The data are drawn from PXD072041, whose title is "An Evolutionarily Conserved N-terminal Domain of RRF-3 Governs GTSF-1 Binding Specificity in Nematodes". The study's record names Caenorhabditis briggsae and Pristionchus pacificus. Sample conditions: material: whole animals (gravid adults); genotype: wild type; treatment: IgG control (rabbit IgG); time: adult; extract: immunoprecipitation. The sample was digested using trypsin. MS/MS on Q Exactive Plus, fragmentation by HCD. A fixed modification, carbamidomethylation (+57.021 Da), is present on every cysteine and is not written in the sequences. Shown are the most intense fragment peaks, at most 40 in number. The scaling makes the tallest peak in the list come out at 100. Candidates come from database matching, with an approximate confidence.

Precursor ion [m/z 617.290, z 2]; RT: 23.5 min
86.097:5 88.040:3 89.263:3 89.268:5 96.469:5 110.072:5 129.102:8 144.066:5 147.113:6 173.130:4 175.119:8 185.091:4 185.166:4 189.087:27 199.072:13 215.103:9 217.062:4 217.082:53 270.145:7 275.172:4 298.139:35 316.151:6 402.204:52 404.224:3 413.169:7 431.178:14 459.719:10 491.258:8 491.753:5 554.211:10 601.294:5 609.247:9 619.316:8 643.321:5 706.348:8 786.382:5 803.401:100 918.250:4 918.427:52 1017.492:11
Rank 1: DTVDPSQSTQR (99%)
PTMs: none
Chemical formula: C48H80N16O22
Calculated mass: 1232.5633 Da
Bond coverage: 8 of 10
Protein: Rab-5 (WBGene00272040, A0A454XSV5)
Residues: 186-196
Organism: Pristionchus pacificus
Order not shown by the fragments: D1-T2, T9-Q10
Peaks accounted for:
| m/z | ion |
|---|---|
| 88.04 | a1+ |
| 175.12 | y1+ |
| 185.09 | internal-PS |
| 189.09 | a2+ |
| 199.07 | b2-H2O+ |
| 215.10 | internal-VD |
| 217.08 | b2+ |
| 298.14 | b3-H2O+ |
| 316.15 | b3+ |
| 402.20 | y7++ |
| 404.22 | y3+ |
| 413.17 | b4-H2O+ |
| 431.18 | b4+ |
| 459.72 | y8++ |
| 491.26 | y4+ |
| 619.32 | y5+ |
| 706.35 | y6+ |
| 786.38 | y7-NH3+ |
| 803.40 | y7+ |
| 918.43 | y8+ |
| 1017.49 | y9+ |